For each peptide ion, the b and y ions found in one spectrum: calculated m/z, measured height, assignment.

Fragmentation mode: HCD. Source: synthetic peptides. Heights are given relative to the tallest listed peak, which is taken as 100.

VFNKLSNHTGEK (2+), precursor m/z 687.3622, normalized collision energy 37
147.113 42 y1
247.144 48 b2
333.177 24 y3
434.225 29 y4
571.283 37 y5
772.358 100 y7
885.442 77 y8
1013.537 26 y9
1127.580 38 y10

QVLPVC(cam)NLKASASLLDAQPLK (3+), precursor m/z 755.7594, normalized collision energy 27
147.113 8 y1
228.134 25 b2
260.197 2 y2
341.218 17 b3
357.250 17 y3
556.345 10 y5
671.372 15 y6
784.456 17 y7
811.413 4 b7
864.969 14 y16(2+)
890.985 2 b17(2+)
897.540 5 y8
914.503 5 y17(2+)
963.030 100 y18(2+)
984.572 8 y9
1019.572 54 y19(2+)
1055.609 5 y10
1069.106 3 y20(2+)
1123.629 2 b10
1142.642 9 y11
1213.679 9 y12
1341.774 6 y13

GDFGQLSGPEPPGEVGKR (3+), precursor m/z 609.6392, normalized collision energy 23
173.056 3 b2
175.119 1 y1
320.124 6 b3
371.714 1 y7(2+)
377.146 6 b4
420.240 43 y8(2+)
505.204 12 b5
533.288 16 y10(2+)
561.799 46 y11(2+)
605.315 100 y12(2+)
618.288 16 b6
661.857 68 y13(2+)
705.320 7 b7
725.886 17 y14(2+)
742.421 7 y7
754.397 45 y15(2+)
762.342 3 b8
827.931 12 y16(2+)
839.473 16 y8
988.437 6 b10

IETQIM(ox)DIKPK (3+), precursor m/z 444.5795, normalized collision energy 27
147.113 8 y1
243.134 69 b2
243.176 9 y4(2+)
244.166 73 y2
300.689 2 y5(2+)
344.182 4 b3
372.261 30 y3
374.207 11 y6(2+)
430.749 19 y7(2+)
472.240 13 b4
485.345 22 y4
494.778 14 y8(2+)
545.302 100 y9(2+)
585.324 8 b5
593.313 2 b10(2+)
600.372 35 y5
609.824 48 y10(2+)
747.407 36 y6
847.387 3 b7
860.491 35 y7
988.550 3 y8

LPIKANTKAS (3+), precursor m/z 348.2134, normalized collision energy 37
106.050 89 y1
177.087 53 y2
211.144 78 b2
305.182 61 y3
360.206 70 y7(2+)
406.230 43 y4
416.748 16 y8(2+)
465.274 8 y9(2+)
520.273 36 y5
591.310 92 y6
719.405 100 y7
832.489 18 y8

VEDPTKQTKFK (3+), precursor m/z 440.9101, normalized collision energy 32
147.113 67 y1
229.118 20 b2
294.181 33 y2
344.145 7 b3
390.242 9 y6(2+)
422.276 6 y3
440.766 18 y7(2+)
489.293 100 y8(2+)
523.324 13 y4
546.806 20 y9(2+)
611.327 19 y10(2+)
651.382 24 y5
779.477 23 y6
880.525 26 y7
977.578 12 y8

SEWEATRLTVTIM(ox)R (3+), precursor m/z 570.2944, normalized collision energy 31
175.119 6 y1
217.082 30 b2
403.161 5 b3
430.698 2 b7(2+)
435.238 3 y3
503.297 1 y8(2+)
532.204 1 b4
536.286 10 y4
553.821 13 y9(2+)
589.340 46 y10(2+)
635.354 6 y5
653.861 63 y11(2+)
736.402 4 y6
746.901 100 y12(2+)
849.486 3 y7

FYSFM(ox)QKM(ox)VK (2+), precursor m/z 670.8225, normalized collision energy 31
147.113 41 y1
246.181 18 y2
311.139 84 b2
393.217 32 y3
398.171 36 b3
398.706 11 y6(2+)
472.241 17 y7(2+)
515.757 100 y8(2+)
521.312 21 y4
548.236 3 b8(2+)
597.288 54 y9(2+)
649.370 21 y5
796.406 24 y6
943.474 29 y7
1030.506 92 y8
1095.464 4 b8
1193.569 8 y9
1194.532 11 b9

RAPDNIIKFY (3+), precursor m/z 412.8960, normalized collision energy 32
182.081 14 y1
228.146 35 b2
325.198 2 b3
329.150 20 y2
440.225 82 b4
457.245 27 y3
528.303 4 b9(2+)
554.268 100 b5
570.329 13 y4
667.352 6 b6
780.436 4 b7

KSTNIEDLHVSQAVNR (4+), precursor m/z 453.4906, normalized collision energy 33
175.119 100 y1
194.619 3 y3(2+)
216.134 9 b2
289.162 39 y2
304.167 2 y8(3+)
317.182 3 b3
388.230 42 y3
431.225 23 b4
455.746 22 y8(2+)
459.267 27 y4
512.288 11 y9(2+)
519.764 14 b9(2+)
544.309 16 b5
569.299 11 b10(2+)
569.802 16 y10(2+)
587.326 11 y5
634.323 12 y11(2+)
674.358 31 y6
676.844 5 b12(2+)
773.426 22 y7
901.463 5 b8
910.485 3 y8

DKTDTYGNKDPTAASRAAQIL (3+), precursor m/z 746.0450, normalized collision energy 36
132.102 19 y1
244.129 44 b2
245.186 15 y2
345.177 18 b3
460.204 12 b4
512.241 4 b9(2+)
561.251 13 b5
569.754 9 b10(2+)
671.420 5 y6
724.315 5 b6
781.336 4 b7
829.489 31 y8
838.442 4 y16(2+)
895.379 22 b8
900.526 48 y9
932.445 6 b18(2+)
946.479 4 y18(2+)
996.474 18 b19(2+)
1001.574 27 y10
1023.474 6 b9
1098.627 100 y11
1138.501 12 b10
1213.654 12 y12

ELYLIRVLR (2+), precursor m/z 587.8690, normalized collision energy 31
175.119 100 y1
243.134 38 b2
288.203 9 y2
328.732 3 y5(2+)
385.274 7 y6(2+)
387.271 19 y3
406.197 27 b3
466.806 28 y7(2+)
519.281 11 b4
523.348 99 y8(2+)
543.373 4 y4
632.365 2 b5
656.457 9 y5
769.541 8 y6
788.466 12 b6
887.535 15 b7
932.604 12 y7
1000.619 58 b8